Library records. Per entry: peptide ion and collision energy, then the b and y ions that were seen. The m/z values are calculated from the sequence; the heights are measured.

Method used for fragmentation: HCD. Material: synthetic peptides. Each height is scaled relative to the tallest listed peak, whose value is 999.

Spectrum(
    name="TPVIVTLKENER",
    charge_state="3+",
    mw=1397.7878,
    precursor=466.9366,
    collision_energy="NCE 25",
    mz=[600.851, 551.317, 649.377, 494.775, 547.247, 445.241, 199.108, 675.342, 889.474, 298.176, 338.175, 988.542, 788.426, 418.204, 394.717, 411.260, 175.119, 510.329, 611.376, 1101.626, 304.162, 724.460, 491.303, 612.845],
    intensity=[999, 844, 514, 473, 202, 186, 163, 127, 105, 92, 62, 61, 55, 51, 42, 40, 40, 35, 17, 15, 7, 4, 3, 3],
    ann=["y10++", "y9++", "y11++", "y8++", "y4", "y7++", "b2", "y5", "y7", "b3", "y5++", "y8", "y6", "y3", "y6++", "b4", "y1", "b5", "b6", "y9", "y2", "b7", "b9++", "b11++"]
)

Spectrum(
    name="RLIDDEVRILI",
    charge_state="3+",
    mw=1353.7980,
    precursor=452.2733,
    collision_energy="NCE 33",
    mz=[132.102, 499.275, 613.330, 555.817, 498.303, 742.373, 613.440, 514.371, 383.277, 612.359, 270.192, 841.441, 245.186, 742.482],
    intensity=[999, 642, 206, 155, 134, 106, 96, 95, 92, 88, 51, 30, 28, 20],
    ann=["y1", "b8++", "b5", "b9++", "b4", "b6", "y5", "y4", "b3", "b10++", "b2", "b7", "y2", "y6"]
)

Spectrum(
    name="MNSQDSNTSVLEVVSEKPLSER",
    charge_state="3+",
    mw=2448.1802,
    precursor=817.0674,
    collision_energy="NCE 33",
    mz=[601.330, 945.500, 246.091, 1044.568, 995.010, 1272.679, 1385.763, 1143.637, 333.123, 729.425, 937.497, 836.959, 693.385, 786.436, 858.468, 893.981, 1102.556, 175.119, 742.920, 522.788, 636.843, 473.254, 572.322, 1484.832, 391.194, 1571.864, 1059.040, 576.208, 1672.912, 304.162, 1159.577, 504.278, 365.216],
    intensity=[999, 873, 668, 643, 487, 433, 432, 407, 349, 345, 340, 323, 302, 254, 225, 204, 199, 185, 181, 127, 127, 122, 111, 96, 86, 77, 74, 50, 49, 46, 37, 37, 34],
    ann=["y5", "y8", "b2", "y9", "y18++", "y11", "y12", "y10", "b3", "y6", "y17++", "y15++", "y12++", "y14++", "y7", "y16++", "y20++", "y1", "y13++", "y9++", "y11++", "y8++", "y10++", "y13", "y3", "y14", "y19++", "b5", "y15", "y2", "y21++", "y4", "y6++"]
)

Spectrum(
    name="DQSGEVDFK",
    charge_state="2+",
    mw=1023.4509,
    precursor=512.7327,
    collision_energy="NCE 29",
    mz=[781.373, 244.093, 294.181, 694.341, 409.208, 508.277, 147.113, 331.125, 637.319, 391.190, 517.189, 731.284, 455.219, 616.257, 388.146, 878.353],
    intensity=[999, 446, 413, 323, 222, 140, 74, 55, 46, 17, 9, 7, 5, 3, 2, 2],
    ann=["y7", "b2", "y2", "y6", "y3", "y4", "y1", "b3", "y5", "y7++", "b5", "b7", "y8++", "b6", "b4", "b8"]
)

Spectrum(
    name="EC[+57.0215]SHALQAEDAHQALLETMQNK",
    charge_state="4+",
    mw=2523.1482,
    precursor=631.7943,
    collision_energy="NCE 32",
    mz=[621.302, 750.345, 774.828, 849.909, 520.255, 261.156, 863.429, 147.113, 831.370, 585.209, 389.214, 814.391, 1047.550, 698.293, 739.310, 793.355, 293.108],
    intensity=[999, 869, 683, 473, 431, 423, 403, 379, 354, 262, 253, 246, 147, 137, 136, 108, 68],
    ann=["y5", "y6", "b14++", "y15++", "y4", "y2", "y7", "y1", "b15++", "b5", "y3", "y14++", "y9", "b6", "b13++", "b21+++", "b5++"]
)